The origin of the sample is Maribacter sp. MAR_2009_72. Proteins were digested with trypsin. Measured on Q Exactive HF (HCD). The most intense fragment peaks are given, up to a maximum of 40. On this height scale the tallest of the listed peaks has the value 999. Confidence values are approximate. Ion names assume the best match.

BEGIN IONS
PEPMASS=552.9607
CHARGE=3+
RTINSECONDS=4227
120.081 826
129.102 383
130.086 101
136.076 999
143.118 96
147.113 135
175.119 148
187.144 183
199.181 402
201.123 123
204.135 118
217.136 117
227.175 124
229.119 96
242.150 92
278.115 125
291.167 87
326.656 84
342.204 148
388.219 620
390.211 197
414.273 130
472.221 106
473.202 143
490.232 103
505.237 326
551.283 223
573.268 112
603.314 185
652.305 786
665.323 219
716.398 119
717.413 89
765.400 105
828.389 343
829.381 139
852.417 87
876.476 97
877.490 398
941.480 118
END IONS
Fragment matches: [(136.076, "Imm-Y"), (120.081, "Imm-F"), (388.219, "y4"), (199.181, "internal IL-CO"), (129.102, "y1-H2O"), (828.389, "y7"), (551.283, "y5"), (665.323, "y6"), (603.314, "b5"), (342.204, "internal DIL"), (473.202, "b4-NH3"), (147.113, "y1"), (278.115, "internal YN"), (227.175, "internal IL"), (201.123, "internal DI-CO"), (716.398, "b6"), (941.480, "y8"), (204.135, "y2"), (472.221, "b4-H2O"), (490.232, "b4"), (130.086, "y1-NH3"), (229.119, "internal DI"), (291.167, "y3")]
Potential peptides:
1. QFVDILIYNYPSGK (0.99)
PTMs: none
Elemental formula: C79H117N17O22
Monoisotopic mass: 1655.8559 Da
Precursor neutral mass: 1655.860 Da